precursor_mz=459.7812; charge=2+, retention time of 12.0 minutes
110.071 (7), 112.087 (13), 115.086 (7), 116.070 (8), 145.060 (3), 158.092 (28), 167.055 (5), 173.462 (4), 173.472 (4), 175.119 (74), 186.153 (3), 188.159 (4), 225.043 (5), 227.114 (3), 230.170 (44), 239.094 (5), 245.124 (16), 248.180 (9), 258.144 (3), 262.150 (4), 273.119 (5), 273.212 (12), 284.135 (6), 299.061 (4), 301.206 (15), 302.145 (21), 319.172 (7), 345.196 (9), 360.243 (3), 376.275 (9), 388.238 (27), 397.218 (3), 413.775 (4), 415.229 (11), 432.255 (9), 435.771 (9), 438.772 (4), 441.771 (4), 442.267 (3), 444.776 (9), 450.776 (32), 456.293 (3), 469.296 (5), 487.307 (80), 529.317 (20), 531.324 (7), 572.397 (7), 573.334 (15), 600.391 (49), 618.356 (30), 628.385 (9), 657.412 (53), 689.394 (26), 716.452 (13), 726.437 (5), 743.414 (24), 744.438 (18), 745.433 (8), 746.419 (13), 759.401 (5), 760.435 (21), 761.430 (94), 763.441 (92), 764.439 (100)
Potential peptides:
  [TMT6plex]-ASVLGSR | near certain
Modified residues: a TMT 6/10/11-plex tag on the N-terminus; Elemental formula: C36[13C]4H72N11[15N]O12; Monoisotopic mass: 917.5497 Da; Mass error: -2.0 ppm; Backbone bonds with an ion: 6 of 6; Source protein: Large ribosomal subunit protein bL21m (CTHT_0009050, G0S078); Position in protein: 153-159; Measured neutral mass: 917.548 Da; Residues whose order the peaks leave open: none
Annotation:
110.071 7 none
112.087 13 immonium R-NH3
115.086 7 none
116.070 8 none
145.060 3 internal GS
158.092 28 y1-NH3+
167.055 5 none
173.462 4 none
173.472 4 none
175.119 74 y1+
186.153 3 none
188.159 4 none
225.043 5 none
227.114 3 none
230.170 44 cleaved tag
239.094 5 none
245.124 16 y2-NH3+
248.180 9 none
258.144 3 internal LGS
262.150 4 y2+
273.119 5 none
273.212 12 a1+
284.135 6 none
299.061 4 none
301.206 15 b1+
302.145 21 y3-NH3+
319.172 7 y3+
345.196 9 none
360.243 3 a2+
376.275 9 none
388.238 27 b2+
397.218 3 none
413.775 4 none
415.229 11 y4-NH3+
432.255 9 y4+
435.771 9 none
438.772 4 none
441.771 4 none
442.267 3 none
444.776 9 none
450.776 32 parent-H2O++
456.293 3 none
469.296 5 b3-H2O+
487.307 80 b3+
529.317 20 none
531.324 7 y5+
572.397 7 a4+
573.334 15 none
600.391 49 b4+
618.356 30 y6+
628.385 9 none
657.412 53 b5+
689.394 26 none
716.452 13 a6+
726.437 5 b6-H2O+
743.414 24 none
744.438 18 b6+
745.433 8 none
746.419 13 none
759.401 5 none
760.435 21 none
761.430 94 none
763.441 92 none
764.439 100 none

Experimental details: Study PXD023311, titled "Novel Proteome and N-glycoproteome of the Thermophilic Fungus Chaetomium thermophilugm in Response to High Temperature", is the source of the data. Taxon: Thermochaetoides thermophila. Sample details: strain: CGMCC 3.17990; material: mycelium; medium: CCM medium; time: 3 days growth; temperature: 30, 50 and 55 °C mixed in one TMT set; fraction: 5. Digestion enzyme: trypsin. The mass spectrometer used was Q Exactive Plus, with HCD as the fragmentation method.